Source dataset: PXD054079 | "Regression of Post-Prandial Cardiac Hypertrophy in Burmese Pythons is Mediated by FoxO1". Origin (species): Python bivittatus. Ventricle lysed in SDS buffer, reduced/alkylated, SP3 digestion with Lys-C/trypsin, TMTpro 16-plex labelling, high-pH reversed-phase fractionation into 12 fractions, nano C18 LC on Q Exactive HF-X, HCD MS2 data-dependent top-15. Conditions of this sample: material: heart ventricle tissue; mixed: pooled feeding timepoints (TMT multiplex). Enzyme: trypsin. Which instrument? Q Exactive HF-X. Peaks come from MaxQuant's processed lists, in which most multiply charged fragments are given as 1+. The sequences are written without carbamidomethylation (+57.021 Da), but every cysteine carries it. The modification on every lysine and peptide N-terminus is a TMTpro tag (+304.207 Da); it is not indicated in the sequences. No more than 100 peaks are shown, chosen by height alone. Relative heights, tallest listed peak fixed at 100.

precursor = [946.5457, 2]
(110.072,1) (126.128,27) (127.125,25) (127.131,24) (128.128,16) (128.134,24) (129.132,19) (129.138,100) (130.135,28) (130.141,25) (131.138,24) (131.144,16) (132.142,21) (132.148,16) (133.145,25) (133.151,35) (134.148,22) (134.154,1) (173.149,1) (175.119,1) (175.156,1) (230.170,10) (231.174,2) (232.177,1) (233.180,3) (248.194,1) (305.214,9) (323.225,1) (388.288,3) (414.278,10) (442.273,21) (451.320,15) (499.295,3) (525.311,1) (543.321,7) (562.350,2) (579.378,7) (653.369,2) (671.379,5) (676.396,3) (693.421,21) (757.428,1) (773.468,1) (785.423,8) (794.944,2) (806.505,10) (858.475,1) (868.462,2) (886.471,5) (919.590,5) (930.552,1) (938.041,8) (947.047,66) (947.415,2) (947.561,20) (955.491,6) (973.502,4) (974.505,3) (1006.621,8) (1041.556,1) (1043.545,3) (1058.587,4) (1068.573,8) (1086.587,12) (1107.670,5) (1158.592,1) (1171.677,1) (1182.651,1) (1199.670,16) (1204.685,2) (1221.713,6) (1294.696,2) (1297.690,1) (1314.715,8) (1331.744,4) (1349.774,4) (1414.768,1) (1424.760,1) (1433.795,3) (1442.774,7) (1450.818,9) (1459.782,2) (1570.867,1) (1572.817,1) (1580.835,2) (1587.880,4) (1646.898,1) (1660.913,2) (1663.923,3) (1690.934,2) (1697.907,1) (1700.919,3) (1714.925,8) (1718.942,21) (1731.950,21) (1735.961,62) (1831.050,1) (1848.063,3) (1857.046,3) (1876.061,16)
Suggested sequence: HTQNTSLINQK [99%]
Calculated mass: 1891.0773 Da
Share of listed intensity explained: 69%
Backbone bonds with an ion: 10 of 10
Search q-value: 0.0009
Neutral mass: 1891.077 Da
Identified fragments: y1 +K 451.32; y2 +Q 579.38; y3 +N 693.42; y4 +I 806.51; y5 +L 919.59; y6 +S 1006.62; y7 +T 1107.67; y8 +N 1221.71; y9 +Q 1349.77; y10 +T 1450.82; b1 +H 442.27; b2 +T 543.32; b3 +Q 671.38; b4 +N 785.42; b5 +T 886.47; b6 +S 973.50; b7 +L 1086.59; b8 +I 1199.67; y2-NH3 562.35; y3-NH3 676.40; y8-NH3 1204.69; y10-NH3 1433.80; b2-H2O 525.31; b3-H2O 653.37; b5-H2O 868.46; b6-H2O 955.49; b7-H2O 1068.57; b8-NH3 1182.65; a1 414.28; a4 757.43; a5 858.48; a7 1058.59; a8 1171.68; prec-NH3++ 938.04; immonium H 110.07; whole tag 305.21; reporter 126.13; reporter 127.13; reporter 127.13; reporter 128.13; reporter 128.13; reporter 129.13; reporter 129.14; reporter 130.14; reporter 130.14; reporter 131.14; reporter 131.14; reporter 132.14; reporter 132.15; reporter 133.15; reporter 133.15; reporter 134.15; reporter 134.15; b6 isotope 974.51